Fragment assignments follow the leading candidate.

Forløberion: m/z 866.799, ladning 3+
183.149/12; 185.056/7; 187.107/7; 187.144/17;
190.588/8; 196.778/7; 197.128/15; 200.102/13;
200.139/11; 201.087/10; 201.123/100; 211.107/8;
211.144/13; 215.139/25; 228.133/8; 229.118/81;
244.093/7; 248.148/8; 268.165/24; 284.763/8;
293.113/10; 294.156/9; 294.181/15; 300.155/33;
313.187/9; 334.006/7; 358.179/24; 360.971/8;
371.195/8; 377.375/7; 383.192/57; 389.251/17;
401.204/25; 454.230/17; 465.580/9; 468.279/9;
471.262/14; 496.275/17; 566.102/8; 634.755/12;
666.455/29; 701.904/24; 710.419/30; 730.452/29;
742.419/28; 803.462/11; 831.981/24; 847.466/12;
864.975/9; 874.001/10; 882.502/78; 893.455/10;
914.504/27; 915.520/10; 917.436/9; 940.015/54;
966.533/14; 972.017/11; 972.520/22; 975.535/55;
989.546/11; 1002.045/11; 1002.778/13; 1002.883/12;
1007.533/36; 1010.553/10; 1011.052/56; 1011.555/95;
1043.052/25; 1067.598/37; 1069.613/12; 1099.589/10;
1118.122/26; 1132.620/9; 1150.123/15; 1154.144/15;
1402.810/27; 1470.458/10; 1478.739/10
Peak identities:
389.251	y3
742.419	y12++
914.504	y16++
972.017	y17++
1007.533	y18++
1043.052	y19++
1099.589	y20++
1150.123	y21++
229.118	b2
300.155	b3
401.204	b4
710.419	y12-CH4SO++
882.502	y16-CH4SO++
940.015	y17-CH4SO++
975.535	y18-CH4SO++
1011.052	y19-CH4SO++
1067.598	y20-CH4SO++
1118.122	y21-CH4SO++
211.107	b2-H2O
383.192	b4-H2O
496.275	b5-H2O
201.123	a2
294.181	int(VPP)
371.195	int(LAAD)
972.520	y17++ M+1
1011.555	y19-CH4SO++ M+1
Peptide: DLATLAADTGSVPPRLEM[+15.9949]LLETLR, probability 90%
Elemental formula: C112H192N30O38S; Monoisotopic mass: 2597.3735 Da; Matched intensity: 59%; Bond coverage: 9 of 23; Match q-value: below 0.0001; Source protein: Bacteriochlorophyllide d C-20 methyltransferase (bchU, Q8KGE0); Position in protein: 45-68; Protein's organism: Chlorobaculum tepidum; Measured neutral mass: 2597.375 Da; Residues the ladder does not order: D1-L2, T9-V12, P13-E21, T22-R24

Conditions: Taxonomy: Chlorobaculum tepidum TLS. Protease for the digest: trypsin. Fragmentation technique: HCD.